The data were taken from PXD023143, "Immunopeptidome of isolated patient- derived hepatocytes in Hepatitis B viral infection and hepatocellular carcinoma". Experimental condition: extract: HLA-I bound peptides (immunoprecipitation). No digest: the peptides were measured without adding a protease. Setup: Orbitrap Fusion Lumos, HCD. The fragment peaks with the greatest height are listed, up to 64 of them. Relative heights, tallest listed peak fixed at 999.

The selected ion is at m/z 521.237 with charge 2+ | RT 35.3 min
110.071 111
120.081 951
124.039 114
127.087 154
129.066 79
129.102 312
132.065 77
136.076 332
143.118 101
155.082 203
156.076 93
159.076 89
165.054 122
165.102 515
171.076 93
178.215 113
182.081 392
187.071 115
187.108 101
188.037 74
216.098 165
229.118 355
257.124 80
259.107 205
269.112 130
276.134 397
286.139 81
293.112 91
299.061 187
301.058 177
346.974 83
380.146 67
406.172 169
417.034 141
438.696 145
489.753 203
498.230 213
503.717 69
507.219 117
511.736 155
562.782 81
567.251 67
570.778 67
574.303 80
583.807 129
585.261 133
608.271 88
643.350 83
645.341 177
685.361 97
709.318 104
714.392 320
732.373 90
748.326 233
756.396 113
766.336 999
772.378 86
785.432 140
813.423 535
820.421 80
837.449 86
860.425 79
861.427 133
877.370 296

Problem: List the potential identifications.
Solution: FQGTTTHSY
Reliability: 0.99

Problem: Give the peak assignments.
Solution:
y1	182.081
y2	269.112
y3	406.172
y4	507.219
y5	608.271
y6	709.318
y7	766.336
b2	276.134
y7-H2O	748.326
y8-NH3	877.370
y8-H2O²⁺	438.696
b2-NH3	259.107
int. GT	159.076
imm H	110.071
imm F	120.081
imm Y	136.076
Probable co-eluting peptide: GM[Oxidation]QKLASQY [z=2] - b5 574.303, b6 645.341, b7 732.373, y7 837.449, b8 860.425